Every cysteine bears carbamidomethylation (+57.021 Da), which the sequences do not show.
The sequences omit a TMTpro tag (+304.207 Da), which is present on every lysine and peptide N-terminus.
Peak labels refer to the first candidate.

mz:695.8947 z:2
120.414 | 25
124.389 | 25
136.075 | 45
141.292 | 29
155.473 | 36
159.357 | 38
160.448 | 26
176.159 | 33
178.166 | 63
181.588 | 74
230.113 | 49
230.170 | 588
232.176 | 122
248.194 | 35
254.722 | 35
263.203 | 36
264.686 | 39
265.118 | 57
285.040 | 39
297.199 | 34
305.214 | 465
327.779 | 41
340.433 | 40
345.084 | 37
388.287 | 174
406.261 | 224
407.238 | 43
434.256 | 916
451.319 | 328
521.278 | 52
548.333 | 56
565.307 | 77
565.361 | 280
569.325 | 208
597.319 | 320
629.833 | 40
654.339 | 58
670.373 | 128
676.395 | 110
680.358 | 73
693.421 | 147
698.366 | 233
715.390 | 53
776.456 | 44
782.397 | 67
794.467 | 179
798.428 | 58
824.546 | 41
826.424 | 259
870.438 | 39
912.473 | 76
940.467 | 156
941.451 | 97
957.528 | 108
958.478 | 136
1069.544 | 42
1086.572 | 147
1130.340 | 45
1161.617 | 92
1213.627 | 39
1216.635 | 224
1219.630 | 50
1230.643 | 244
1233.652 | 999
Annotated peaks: imm. Y at 136.075 | int(TGA) at 230.113 | int(YT) at 265.118 | tag ion at 305.214 | a1 at 406.261 | b1 at 434.256 | y1 at 451.319 | y2-NH3 at 548.333 | y2 at 565.361 | a2 at 569.325 | b2 at 597.319 | a3 at 670.373 | y4-NH3 at 676.395 | b3-H2O at 680.358 | y4 at 693.421 | b3 at 698.366 | y5-H2O at 776.456 | y5 at 794.467 | a5 at 798.428 | b5 at 826.424 | a6 at 912.473 | b6 at 940.467 | y6 at 957.528
Hits:
1. EYTGANK (0.95)
Calculated mass: 1389.7749 Da; Precursor mass error: -0.1 ppm; Intensity explained: 52%; Bond coverage: 5 of 6; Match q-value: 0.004; Protein's organism: Mus musculus

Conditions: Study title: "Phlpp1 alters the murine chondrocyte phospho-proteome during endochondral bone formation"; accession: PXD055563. Source species: Mus musculus. Sample details: material: chondrocytes; extract: total protein (unenriched); fraction: 02. Proteolysis was carried out with trypsin. Analysis was carried out on Orbitrap Fusion Lumos.